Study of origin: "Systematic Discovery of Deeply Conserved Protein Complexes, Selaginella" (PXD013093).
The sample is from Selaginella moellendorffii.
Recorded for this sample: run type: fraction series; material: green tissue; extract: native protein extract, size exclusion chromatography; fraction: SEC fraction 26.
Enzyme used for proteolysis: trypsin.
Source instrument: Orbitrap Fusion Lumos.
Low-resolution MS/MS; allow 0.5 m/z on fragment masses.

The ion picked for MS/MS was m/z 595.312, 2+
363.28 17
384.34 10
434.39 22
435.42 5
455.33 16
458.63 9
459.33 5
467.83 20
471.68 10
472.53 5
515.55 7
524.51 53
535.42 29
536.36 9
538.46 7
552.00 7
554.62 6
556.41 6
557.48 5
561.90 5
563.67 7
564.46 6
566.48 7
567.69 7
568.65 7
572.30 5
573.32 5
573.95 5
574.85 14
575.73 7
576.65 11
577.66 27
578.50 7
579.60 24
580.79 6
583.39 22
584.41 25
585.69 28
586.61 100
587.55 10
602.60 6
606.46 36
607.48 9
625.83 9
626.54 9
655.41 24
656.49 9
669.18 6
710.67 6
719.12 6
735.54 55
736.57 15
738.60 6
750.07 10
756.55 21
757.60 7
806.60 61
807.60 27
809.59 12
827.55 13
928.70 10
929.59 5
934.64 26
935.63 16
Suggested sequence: AAIQAEATATSR
Certainty: confident
Also possible: none
Molecular formula: C48H84N16O19 | Theoretical neutral mass: 1188.6099 Da | Bond coverage: 9 of 11 | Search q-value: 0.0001 | Measured neutral mass: 1188.609 Da | Order not fixed by the main ion series: S11-R12
Annotation: 586.61 [p-18^2], 806.60 [y8], 735.54 [y7], 524.51 [y10^2], 606.46 [y6], 535.42 [y5], 807.60 [y8 13C], 934.64 [y9], 584.41 [b6], 655.41 [b7], 434.39 [y4], 756.55 [b8], 467.83 [y9^2], 363.28 [y3], 455.33 [b5], 935.63 [y9 13C], 736.57 [y7 13C], 827.55 [b9], 809.59 [b9-18], 928.70 [b10], 384.34 [b4], 607.48 [y6 13C], 656.49 [b7 13C], 536.36 [y5 13C], 757.60 [b8 13C], 566.48 [b6-18], 738.60 [b8-18], 556.41 [a6], 435.42 [y4 13C], 929.59 [b10 13C]